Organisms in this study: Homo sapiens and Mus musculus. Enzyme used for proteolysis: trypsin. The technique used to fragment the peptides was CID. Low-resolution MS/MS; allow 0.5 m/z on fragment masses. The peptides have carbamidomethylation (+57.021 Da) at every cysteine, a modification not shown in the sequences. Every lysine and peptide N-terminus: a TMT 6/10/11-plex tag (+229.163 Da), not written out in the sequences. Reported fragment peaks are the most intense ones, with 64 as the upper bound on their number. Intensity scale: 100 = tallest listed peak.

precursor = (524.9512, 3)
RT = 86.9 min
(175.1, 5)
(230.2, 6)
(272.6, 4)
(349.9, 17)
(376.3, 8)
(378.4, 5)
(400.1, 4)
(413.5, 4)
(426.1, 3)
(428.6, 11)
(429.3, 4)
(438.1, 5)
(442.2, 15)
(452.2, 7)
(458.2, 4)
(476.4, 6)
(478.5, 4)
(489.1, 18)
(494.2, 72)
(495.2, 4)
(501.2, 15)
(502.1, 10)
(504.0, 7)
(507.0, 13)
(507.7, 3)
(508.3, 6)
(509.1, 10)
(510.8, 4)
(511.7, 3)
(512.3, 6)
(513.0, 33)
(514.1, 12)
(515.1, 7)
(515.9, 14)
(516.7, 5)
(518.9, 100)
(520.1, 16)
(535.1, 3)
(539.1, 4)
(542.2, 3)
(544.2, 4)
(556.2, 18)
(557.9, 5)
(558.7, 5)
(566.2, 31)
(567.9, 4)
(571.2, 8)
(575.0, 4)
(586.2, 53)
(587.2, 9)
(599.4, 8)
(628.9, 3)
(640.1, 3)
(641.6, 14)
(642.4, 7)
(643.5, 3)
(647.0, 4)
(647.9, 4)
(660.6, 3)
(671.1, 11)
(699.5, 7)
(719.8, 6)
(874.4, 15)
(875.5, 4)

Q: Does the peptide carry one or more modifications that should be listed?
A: No, none.

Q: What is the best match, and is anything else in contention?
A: AGMPGSSGLGSPLGR (98%)

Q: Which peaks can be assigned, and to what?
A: 175.1 is y1, 442.2 is y4, 699.5 is y7, 489.1 is b3, 874.4 is b8, 566.2 is b11^2+, 671.1 is b13^2+, 428.6 is b8-18^2+, 494.2 is y11^2+ or b9^2+, 586.2 is y6 or b4, 518.9 is parent-18^3+, 875.5 is b8 iso1